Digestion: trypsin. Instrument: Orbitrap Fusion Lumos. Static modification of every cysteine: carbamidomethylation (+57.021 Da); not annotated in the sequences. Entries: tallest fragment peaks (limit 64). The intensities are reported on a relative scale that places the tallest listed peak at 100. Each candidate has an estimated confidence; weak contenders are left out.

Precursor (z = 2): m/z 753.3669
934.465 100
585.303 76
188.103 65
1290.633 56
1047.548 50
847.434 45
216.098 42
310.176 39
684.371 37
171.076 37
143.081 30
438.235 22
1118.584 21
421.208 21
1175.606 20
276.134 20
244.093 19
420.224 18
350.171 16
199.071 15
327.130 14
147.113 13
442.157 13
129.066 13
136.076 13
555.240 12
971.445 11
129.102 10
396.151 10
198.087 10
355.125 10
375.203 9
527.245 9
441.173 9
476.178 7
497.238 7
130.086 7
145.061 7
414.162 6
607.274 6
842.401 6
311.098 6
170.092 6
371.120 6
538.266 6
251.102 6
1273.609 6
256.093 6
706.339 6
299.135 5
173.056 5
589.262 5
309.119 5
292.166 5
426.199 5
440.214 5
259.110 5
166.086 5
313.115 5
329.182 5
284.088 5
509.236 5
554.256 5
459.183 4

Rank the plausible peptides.
NTN[+0.9840]GALSYVFQYK, probability 99%

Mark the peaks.
934.465 -> y7, 585.303 -> y4, 188.103 -> a2, 1290.633 -> y11, 1047.548 -> y8, 847.434 -> y6, 216.098 -> b2, 310.176 -> y2, 684.371 -> y5, 438.235 -> y3, 1118.584 -> y9, 421.208 -> y3-NH3, 1175.606 -> y10, 276.134 -> internal FQ, 244.093 -> internal N[+0.9840]GA, 420.224 -> y3-H2O, 350.171 -> internal SYV, 199.071 -> b2-NH3, 147.113 -> y1, 442.157 -> b5-NH3, 129.066 -> internal GA, 136.076 -> immonium Y, 555.240 -> b6-NH3, 129.102 -> y1-H2O, 198.087 -> b2-H2O, 375.203 -> internal VFQ, 441.173 -> b5-H2O, 497.238 -> internal SYVF, 130.086 -> y1-NH3, 145.061 -> internal N[+0.9840]G-CO, 371.120 -> b4-NH3, 538.266 -> internal YVFQ, 251.102 -> internal SY, 1273.609 -> y11-NH3, 173.056 -> internal N[+0.9840]G, 292.166 -> y2-H2O, 313.115 -> b3-H2O, 329.182 -> internal GALS, 554.256 -> b6-H2O, 459.183 -> b5

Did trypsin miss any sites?
No missed sites.

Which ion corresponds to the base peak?
m/z 934.465 = y7; the last 7 residues (SYVFQYK), charge 1+.

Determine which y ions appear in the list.
y1, y2, y3, y4, y5, y6, y7, y8, y9, y10 and y11.